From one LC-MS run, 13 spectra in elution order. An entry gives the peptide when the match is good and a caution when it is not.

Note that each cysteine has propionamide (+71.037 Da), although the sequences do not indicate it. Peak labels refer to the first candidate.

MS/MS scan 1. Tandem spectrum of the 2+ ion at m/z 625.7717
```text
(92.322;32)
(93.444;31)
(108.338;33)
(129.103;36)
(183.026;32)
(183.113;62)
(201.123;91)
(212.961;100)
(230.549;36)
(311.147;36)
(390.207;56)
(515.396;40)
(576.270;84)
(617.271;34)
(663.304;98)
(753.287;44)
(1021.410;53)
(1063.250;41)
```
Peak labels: 201.123: a2+, 390.207: y3+, 576.270: y5+, 663.304: y6+, 1021.410: y9+
Candidate sequences:
#1 EVDNESGESQR at M+1: high, 85%

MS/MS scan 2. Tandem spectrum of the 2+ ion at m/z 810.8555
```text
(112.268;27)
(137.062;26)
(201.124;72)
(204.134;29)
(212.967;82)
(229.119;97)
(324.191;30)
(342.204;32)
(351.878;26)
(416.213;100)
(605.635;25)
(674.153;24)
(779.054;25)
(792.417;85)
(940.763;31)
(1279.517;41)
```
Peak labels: 201.124: b2+, 204.134: y2+, 416.213: b5+
Candidate sequences:
#1 SLGSAM(ox)KDCPYCGK at M+3: very low, 25%

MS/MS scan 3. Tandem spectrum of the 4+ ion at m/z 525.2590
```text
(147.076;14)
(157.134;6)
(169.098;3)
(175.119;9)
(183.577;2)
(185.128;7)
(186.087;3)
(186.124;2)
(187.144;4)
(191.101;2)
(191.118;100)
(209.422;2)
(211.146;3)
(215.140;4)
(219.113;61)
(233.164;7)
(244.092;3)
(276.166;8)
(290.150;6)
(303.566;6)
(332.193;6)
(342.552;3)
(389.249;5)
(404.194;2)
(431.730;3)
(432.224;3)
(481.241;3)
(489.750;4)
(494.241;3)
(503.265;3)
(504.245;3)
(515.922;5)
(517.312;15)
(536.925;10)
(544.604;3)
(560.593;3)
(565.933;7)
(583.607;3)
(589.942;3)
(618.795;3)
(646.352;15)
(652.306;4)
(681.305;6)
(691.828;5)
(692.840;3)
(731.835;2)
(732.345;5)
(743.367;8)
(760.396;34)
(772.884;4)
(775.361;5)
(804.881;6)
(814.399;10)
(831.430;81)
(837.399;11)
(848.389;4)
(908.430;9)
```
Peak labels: 147.076: y1+, 157.134: int(LA-CO), 185.128: int(LA), 186.124: int(GK), 191.118: a2+, 219.113: b2+, 332.193: b3+, 494.241: b13+++, 504.245: y5+, 536.925: y14+++, 565.933: y15+++, 691.828: y12++, 732.345: b13-NH3++, 772.884: y14-CH4SO++, 804.881: y14++, 848.389: y15++
Candidate sequences:
#1 AFLASPEHM(ox)NRPINGN(deam)GKQ: very low, 30%
#2 AFLASPEHM(ox)NRPIN(deam)GNGKQ: very low, 15%
These differ only in where the modification sits.

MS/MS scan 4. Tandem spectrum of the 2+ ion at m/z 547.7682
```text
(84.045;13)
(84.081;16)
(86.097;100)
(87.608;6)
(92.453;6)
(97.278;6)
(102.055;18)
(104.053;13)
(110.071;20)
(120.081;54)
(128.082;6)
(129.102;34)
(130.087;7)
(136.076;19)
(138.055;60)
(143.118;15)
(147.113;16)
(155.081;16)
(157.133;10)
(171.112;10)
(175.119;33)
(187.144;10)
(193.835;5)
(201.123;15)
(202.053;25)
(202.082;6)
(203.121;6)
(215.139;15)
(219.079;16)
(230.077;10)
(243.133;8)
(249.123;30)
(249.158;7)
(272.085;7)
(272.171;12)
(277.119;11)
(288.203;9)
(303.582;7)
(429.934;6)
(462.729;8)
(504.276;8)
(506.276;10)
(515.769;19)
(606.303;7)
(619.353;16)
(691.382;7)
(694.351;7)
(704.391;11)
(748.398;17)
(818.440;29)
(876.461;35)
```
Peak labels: 84.045: immonium E-H2O, 86.097: immonium L/I, 102.055: immonium E, 104.053: immonium M, 155.081: b2-CH4SO+, 175.119: y1+, 219.079: b2+, 288.203: y2+, 506.276: y3+, 515.769: precursor-CH4SO++, 619.353: y4+, 748.398: y5+, 876.461: y6+
Candidate sequences:
#1 AM(ox)QELW(diox)LR: high, 90%

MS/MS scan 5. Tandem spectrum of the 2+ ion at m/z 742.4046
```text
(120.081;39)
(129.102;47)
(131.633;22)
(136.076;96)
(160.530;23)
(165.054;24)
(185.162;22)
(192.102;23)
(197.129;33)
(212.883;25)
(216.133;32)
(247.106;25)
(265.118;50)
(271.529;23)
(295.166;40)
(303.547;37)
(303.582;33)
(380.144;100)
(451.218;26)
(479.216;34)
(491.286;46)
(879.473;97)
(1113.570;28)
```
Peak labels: 136.076: immonium Y, 197.129: int(PV), 216.133: int(SK), 247.106: b2-H2O+, 265.118: b2+, 295.166: y2+, 380.144: b3+, 451.218: a4+, 479.216: b4+, 491.286: y4+
Candidate sequences:
#1 YTDVVTVSKPVIY: high, 90%

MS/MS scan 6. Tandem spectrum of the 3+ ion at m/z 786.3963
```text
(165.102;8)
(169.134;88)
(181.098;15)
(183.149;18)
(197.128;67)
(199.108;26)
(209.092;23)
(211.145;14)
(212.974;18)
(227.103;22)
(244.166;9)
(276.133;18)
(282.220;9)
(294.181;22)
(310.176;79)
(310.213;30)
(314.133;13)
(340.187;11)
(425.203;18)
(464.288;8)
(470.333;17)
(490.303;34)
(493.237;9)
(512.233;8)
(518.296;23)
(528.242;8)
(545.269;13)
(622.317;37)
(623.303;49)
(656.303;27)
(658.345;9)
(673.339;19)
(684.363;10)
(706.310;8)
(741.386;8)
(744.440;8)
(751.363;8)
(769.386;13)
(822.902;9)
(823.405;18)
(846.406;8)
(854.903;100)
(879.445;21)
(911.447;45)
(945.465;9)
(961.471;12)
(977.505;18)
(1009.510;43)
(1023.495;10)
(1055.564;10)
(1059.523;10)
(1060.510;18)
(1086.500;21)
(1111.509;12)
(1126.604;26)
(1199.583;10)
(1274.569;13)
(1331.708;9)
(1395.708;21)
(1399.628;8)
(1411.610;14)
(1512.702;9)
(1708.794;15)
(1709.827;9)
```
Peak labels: 199.108: a2+, 209.092: b2-H2O+, 227.103: b2+, 310.176: y2+, 310.213: int(IPV), 314.133: int(PTN(deam)), 340.187: b3+, 425.203: y3+, 518.296: b5-H2O+, 623.303: y5+, 673.339: y18+++, 822.902: y15-CH4SO++, 854.903: y15++, 879.445: y16-CH4SO++, 911.447: y16++, 977.505: y18-CH4SO++, 1009.510: y18++, 1111.509: y10+, 1274.569: y11+, 1708.794: y15+
Candidate sequences:
#1 EPIPVLPTVHYNM(ox)GGIPTN(deam)YK: high, 95%

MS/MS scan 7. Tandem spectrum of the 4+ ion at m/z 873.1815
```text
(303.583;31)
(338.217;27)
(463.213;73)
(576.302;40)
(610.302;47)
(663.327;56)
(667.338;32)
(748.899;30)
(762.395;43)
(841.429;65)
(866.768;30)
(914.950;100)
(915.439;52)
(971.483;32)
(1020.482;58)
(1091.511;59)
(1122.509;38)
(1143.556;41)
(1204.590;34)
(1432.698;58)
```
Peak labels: 463.213: y5+, 576.302: y6+, 610.302: b17+++, 663.327: y7+, 667.338: y13++, 762.395: y8+, 841.429: b16++, 914.950: b17++, 971.483: b18++, 1020.482: y10+, 1091.511: y11+, 1143.556: b22++, 1204.590: y12+
Candidate sequences:
#1 TIGTKPVAHVDQFTADM(ox)LGSAELAEEVSLN(deam)GSGK: high, 85%

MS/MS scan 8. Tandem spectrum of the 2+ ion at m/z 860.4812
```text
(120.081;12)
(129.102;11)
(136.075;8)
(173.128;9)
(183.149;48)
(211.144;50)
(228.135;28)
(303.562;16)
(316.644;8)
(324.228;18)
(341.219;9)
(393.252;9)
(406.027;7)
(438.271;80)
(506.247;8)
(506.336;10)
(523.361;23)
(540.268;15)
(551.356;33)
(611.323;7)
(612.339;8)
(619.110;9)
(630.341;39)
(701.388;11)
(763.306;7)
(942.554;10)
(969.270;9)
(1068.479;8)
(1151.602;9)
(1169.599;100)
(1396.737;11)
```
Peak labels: 129.102: y1-H2O+, 183.149: a2+, 211.144: b2+, 228.135: int(LN), 324.228: b3+, 341.219: int(ILN), 438.271: b4+, 523.361: a5+, 540.268: int(PEELA), 551.356: b5+, 612.339: y6-H2O+, 630.341: y6+, 701.388: y7+, 1151.602: y11-H2O+, 1169.599: y11+, 1396.737: y13+
Candidate sequences:
#1 PILNIPEELAPVATDK: high, 90%

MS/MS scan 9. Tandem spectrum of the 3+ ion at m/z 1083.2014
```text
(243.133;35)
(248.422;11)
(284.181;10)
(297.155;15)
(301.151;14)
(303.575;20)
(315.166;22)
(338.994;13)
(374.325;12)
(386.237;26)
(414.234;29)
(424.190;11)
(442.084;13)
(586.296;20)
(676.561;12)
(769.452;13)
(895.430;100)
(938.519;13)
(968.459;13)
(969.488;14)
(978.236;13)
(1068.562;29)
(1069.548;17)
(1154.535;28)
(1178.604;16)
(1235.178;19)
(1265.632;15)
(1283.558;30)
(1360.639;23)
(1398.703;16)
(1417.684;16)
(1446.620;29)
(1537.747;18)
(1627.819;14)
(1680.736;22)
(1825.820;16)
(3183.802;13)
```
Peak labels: 243.133: y3++, 297.155: b3-H2O+, 301.151: int(SNV), 315.166: b3+, 386.237: a4+, 414.234: b4+, 586.296: y4+, 895.430: y7+, 968.459: b18-H2O++, 1178.604: y10+, 1360.639: y24++, 1537.747: y13+
Candidate sequences:
#1 LSNVINSATDTEEVHVMLDGLLPPDTYFR at M+1: moderate, 65%
#2 LSNVIN(deam)SATDTEEVHVMLDGLLPPDTYFR: very low, 20%
The extra dalton could be deamidation or an isotope peak.

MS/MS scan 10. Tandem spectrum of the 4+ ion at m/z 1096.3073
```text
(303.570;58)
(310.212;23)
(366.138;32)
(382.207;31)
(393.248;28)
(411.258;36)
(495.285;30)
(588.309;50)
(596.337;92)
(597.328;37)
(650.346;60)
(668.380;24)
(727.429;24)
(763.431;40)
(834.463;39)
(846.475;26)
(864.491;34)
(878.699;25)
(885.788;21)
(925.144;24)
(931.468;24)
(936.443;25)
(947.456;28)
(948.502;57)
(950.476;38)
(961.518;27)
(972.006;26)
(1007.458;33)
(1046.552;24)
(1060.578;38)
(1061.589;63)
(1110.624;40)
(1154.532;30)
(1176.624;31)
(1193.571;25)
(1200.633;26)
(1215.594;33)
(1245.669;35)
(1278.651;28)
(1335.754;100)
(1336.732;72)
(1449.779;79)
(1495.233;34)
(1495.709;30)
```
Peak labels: 310.212: int(PVL), 382.207: b4+, 411.258: int(PVLT), 495.285: b5+, 596.337: b6+, 650.346: int(PPDQLV), 668.380: y12++, 727.429: y7+, 846.475: y8-H2O+, 864.491: y8+, 1110.624: y10+, 1245.669: b12+, 1449.779: y13+
Candidate sequences:
#1 GQPVLTPPDQLVIAN(deam)IDQSDFEGFSYVNPQFVHPILQSAV at M+1: very low, 30%
#2 GQPVLTPPDQLVIANIDQSDFEGFSYVNPQFVHPILQSAV at M+2: very low, 20%
#3 GQPVLTPPDQLVIANIDQ(deam)SDFEGFSYVNPQFVHPILQSAV at M+1: very low, 5%
The extra dalton could be deamidation or an isotope peak.

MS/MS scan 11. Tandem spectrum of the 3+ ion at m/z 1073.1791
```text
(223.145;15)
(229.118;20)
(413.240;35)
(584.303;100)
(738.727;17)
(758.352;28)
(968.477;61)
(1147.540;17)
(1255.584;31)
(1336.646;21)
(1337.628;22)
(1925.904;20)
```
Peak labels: 229.118: int(ID), 413.240: b4+, 584.303: y5+, 758.352: y6+, 968.477: y8+, 1336.646: y23++
Candidate sequences:
#1 ALIDMYSEGVEDLGEMIMHLPLCPPDQK at M+2: low, 60%

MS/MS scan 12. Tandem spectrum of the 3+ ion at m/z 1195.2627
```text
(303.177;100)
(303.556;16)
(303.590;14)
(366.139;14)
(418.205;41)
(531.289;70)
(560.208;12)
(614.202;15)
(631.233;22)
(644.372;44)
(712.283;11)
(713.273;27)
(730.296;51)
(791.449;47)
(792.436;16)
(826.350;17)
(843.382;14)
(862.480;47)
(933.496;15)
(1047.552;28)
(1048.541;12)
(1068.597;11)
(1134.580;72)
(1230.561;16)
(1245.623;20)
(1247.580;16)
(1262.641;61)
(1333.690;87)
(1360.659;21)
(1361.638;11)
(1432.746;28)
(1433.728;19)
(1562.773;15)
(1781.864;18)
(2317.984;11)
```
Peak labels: 303.177: y2+, 418.205: y3+, 531.289: y4+, 614.202: b7-NH3+, 631.233: b7+, 644.372: y5+, 712.283: b8-H2O+, 713.273: b8-NH3+, 730.296: b8+, 791.449: y6+, 826.350: b9-NH3+, 843.382: b9+, 862.480: y7+, 1047.552: y9+, 1134.580: y10+, 1230.561: b12-NH3+, 1245.623: y11-NH3+, 1247.580: b12+, 1262.641: y11+, 1333.690: y12+, 1360.659: b13+, 1432.746: y13+, 1781.864: y16+
Candidate sequences:
#1 DGDSNAAVIQYLLLAEQGYEVAQSNAAFILDQR at M+1: very high, 98%

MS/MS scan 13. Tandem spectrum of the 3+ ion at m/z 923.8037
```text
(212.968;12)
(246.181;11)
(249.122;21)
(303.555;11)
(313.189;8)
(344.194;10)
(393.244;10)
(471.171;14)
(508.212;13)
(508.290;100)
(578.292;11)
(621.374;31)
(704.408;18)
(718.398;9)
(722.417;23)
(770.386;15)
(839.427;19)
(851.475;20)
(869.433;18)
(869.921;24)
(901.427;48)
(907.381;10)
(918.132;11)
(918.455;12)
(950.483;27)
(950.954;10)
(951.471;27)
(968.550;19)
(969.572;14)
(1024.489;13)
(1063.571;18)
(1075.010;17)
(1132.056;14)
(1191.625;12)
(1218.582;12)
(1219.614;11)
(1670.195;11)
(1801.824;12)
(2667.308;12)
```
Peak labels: 246.181: y2+, 249.122: int(TF), 344.194: int(FVP), 393.244: y3+, 471.171: int(PDEE), 508.290: b4+, 621.374: b5+, 704.408: b6-H2O+, 722.417: b6+, 839.427: y7+, 851.475: b7-H2O+, 901.427: y16++, 918.132: precursor-NH3+++, 950.483: y8-NH3+, 950.954: y17++, 968.550: b8+, 1024.489: y18++, 1075.010: y19++, 1218.582: y11+, 1801.824: y16+
Candidate sequences:
#1 RTIHLTFVPDEEIGGHQGM(ox)ELFVK: high, 90%

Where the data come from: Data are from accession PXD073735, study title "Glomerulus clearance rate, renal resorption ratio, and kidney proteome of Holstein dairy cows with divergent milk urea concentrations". The sample derives from Bos taurus. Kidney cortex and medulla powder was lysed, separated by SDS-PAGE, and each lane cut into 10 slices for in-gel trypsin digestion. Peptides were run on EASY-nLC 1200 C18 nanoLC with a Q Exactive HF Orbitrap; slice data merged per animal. Recorded for this sample: strain: German Holstein; material: kidney cortex and medulla; medium: total mixed ration, 15% crude protein. The proteins underwent trypsin digestion. Instrument = Q Exactive HF.